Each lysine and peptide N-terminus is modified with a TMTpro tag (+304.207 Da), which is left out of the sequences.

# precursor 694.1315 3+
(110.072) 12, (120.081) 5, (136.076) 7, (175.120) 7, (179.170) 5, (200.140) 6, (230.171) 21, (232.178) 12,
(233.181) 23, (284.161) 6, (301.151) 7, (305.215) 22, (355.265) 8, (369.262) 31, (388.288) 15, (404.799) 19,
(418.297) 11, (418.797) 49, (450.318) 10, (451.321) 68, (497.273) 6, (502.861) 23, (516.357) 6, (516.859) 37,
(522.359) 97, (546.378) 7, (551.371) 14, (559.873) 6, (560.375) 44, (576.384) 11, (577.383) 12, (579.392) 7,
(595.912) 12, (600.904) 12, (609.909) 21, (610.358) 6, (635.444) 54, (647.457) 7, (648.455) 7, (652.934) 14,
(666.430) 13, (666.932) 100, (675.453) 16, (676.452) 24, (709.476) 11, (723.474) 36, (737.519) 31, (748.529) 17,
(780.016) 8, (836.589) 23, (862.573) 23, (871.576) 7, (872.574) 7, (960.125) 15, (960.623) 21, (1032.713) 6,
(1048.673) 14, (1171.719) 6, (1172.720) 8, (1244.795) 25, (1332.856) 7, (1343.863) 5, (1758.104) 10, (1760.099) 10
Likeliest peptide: KVPVSVNLLAK
Probability: 0.99
Formula: C78[13C]21H173N17[15N]6O23
Monoisotopic mass: 2079.3601 Da
Error: +6.0 ppm
Explained intensity: 65%
Cleavages seen: 9 of 10
Protein: Ribosomal L1 domain-containing protein 1 (Rsl1d1, Q8BVY0)
Location: 177-187
Taxon: Mus musculus
Residues whose order the peaks leave open: P3-V4
Peak identities:
284.16  int. PVS
301.15  int. SVN
305.22  whole tag
369.26  b1^2
418.80  b2^2
451.32  y1
497.27  int. PVSVN
516.86  b4^2
522.36  y2
551.37  b5-18^2
560.38  b5^2
600.90  b6-18^2
609.91  b6^2
610.36  int. PVSVNL
635.44  y3
666.93  b7^2
723.47  b8^2
737.52  b1
748.53  y4
780.02  b9^2
836.59  b2
862.57  y5
1032.71  b4
1048.67  y7
1244.80  y9
1332.86  b7
1343.86  y10

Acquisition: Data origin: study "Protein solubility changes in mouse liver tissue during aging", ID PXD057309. The sample was sourced from Mus musculus. Proteins were proteolysed with trypsin. Setup: Orbitrap Exploris 480, HCD.